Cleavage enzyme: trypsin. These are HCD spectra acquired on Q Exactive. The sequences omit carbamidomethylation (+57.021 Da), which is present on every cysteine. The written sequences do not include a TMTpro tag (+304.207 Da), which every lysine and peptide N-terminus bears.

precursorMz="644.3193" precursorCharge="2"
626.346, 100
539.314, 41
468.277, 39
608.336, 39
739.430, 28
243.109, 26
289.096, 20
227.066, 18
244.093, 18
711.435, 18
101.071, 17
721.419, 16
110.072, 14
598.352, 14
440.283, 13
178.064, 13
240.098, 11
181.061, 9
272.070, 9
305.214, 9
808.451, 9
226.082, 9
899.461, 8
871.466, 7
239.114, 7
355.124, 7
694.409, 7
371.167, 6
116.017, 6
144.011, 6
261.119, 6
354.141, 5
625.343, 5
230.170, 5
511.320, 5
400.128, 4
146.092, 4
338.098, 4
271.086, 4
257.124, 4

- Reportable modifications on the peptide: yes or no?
  No, nothing to report.

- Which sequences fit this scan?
  YASICQQN
Confidence: 0.99
Close rivals: none

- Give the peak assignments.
  101.071 Q immonium
243.109 y2-H2O
244.093 y2-NH3
257.124 QQ internal
261.119 y2
289.096 CQ internal
305.214 intact tag
371.167 y3-H2O
440.283 a1
468.277 b1
511.320 a2
539.314 b2
598.352 a3
608.336 b3-H2O
626.346 b3
711.435 a4
721.419 b4-H2O
739.430 b4
871.466 a5
899.461 b5

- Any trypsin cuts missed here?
  No site was missed.

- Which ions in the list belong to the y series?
  y2.

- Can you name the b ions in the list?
  b1, b2, b3, b4 and b5.